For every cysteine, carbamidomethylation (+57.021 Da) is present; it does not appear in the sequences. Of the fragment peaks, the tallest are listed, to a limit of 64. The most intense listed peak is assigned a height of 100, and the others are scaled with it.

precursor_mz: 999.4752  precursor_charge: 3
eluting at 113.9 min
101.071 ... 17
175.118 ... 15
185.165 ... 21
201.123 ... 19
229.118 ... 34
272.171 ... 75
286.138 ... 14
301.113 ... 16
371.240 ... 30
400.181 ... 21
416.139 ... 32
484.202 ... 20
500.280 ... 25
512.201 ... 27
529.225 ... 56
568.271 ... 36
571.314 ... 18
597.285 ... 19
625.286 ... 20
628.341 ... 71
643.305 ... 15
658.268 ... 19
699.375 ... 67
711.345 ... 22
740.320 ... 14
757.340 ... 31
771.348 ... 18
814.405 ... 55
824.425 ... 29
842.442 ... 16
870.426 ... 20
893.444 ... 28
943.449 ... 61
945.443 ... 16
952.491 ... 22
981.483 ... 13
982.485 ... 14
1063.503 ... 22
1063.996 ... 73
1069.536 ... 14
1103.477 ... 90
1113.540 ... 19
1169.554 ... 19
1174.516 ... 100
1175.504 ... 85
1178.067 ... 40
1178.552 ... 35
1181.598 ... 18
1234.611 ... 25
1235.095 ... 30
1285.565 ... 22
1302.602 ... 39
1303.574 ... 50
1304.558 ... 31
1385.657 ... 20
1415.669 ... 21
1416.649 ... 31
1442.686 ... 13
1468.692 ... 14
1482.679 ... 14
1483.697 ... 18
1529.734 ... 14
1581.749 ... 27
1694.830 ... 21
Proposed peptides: {"IDGNEIEVPDHFTLLQ[Deamidated]ACEDAGAEVPR": "probable"}
Elemental formula: C128H198N34O47S | Calculated mass: 2995.3869 Da | Share of listed intensity explained: 63% | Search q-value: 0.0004 | Precursor neutral mass: 2995.404 Da | Stretches of unproven order: I1-D2, P9-T13
Fragment annotation:
* 175.118 = y1+
* 272.171 = y2+
* 371.240 = y3+
* 500.280 = y4+
* 571.314 = y5+
* 628.341 = y6+
* 699.375 = y7+
* 814.405 = y8+
* 943.449 = y9+
* 1103.477 = y10+
* 1174.516 = y11+
* 1303.574 = y12+
* 1416.649 = y13+
* 1529.734 = y14+
* 1063.996 = y19++
* 1113.540 = y20++
* 1178.067 = y21++
* 1234.611 = y22++
* 229.118 = b2+
* 286.138 = b3+
* 400.181 = b4+
* 529.225 = b5+
* 771.348 = b7+
* 870.426 = b8+
* 1285.565 = y12-H2O+
* 1169.554 = y21-NH3++
* 512.201 = b5-NH3+
* 625.286 = b6-NH3+
* 1304.558 = b24-H2O++
* 201.123 = a2+
* 301.113 = internal GNE
* 416.139 = internal DGNE
* 711.345 = internal PDHFTL

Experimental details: enzyme=trypsin. Instrument: Orbitrap Exploris 480 (fragmentation by HCD).